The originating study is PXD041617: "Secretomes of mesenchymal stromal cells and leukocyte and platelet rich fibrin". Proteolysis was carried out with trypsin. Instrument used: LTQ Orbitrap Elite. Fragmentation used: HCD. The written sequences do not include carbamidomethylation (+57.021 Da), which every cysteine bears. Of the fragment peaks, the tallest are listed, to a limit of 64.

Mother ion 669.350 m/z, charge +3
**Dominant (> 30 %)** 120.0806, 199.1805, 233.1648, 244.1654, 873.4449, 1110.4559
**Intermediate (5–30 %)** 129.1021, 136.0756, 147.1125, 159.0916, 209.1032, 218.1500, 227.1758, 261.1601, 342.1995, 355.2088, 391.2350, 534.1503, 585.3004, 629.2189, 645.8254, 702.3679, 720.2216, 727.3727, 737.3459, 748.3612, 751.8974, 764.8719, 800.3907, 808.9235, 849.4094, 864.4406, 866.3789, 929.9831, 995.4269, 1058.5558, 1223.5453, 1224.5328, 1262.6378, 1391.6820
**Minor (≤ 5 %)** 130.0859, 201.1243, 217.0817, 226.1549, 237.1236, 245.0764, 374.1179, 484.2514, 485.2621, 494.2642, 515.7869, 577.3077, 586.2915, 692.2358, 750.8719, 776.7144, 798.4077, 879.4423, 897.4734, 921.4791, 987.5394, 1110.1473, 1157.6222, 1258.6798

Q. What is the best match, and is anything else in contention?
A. FLENVIRDAVTYTEHAK
ID confidence: 0.99
Other possibilities: none in contention

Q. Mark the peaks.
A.
  147.1125 y1
  218.1500 y2
  355.2088 y3
  484.2514 y4
  585.3004 y5
  748.3612 y6
  849.4094 y7
  645.8254 y11(2+)
  702.3679 y12(2+)
  751.8974 y13(2+)
  808.9235 y14(2+)
  873.4449 y15(2+)
  929.9831 y16(2+)
  261.1601 b2
  494.2642 b8(2+)
  1058.5558 b9
  1157.6222 b10
  1258.6798 b11
  129.1021 y1-H2O
  130.0859 y1-NH3
  201.1243 y2-NH3
  864.4406 y15-H2O(2+)
  586.2915 b5-NH3
  485.2621 b8-H2O(2+)
  233.1648 a2
  209.1032 internal-HA
  120.0806 Imm-F
  136.0756 Imm-Y

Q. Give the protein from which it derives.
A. Histone H4 (H4C1, P62805), residues 62 to 78.

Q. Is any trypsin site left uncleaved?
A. The count is 1, after R7.

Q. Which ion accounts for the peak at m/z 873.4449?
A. m/z: 873.4449 | Ion: y15(2+) | Description: the last 15 residues (ENVIRDAVTYTEHAK), charge 2+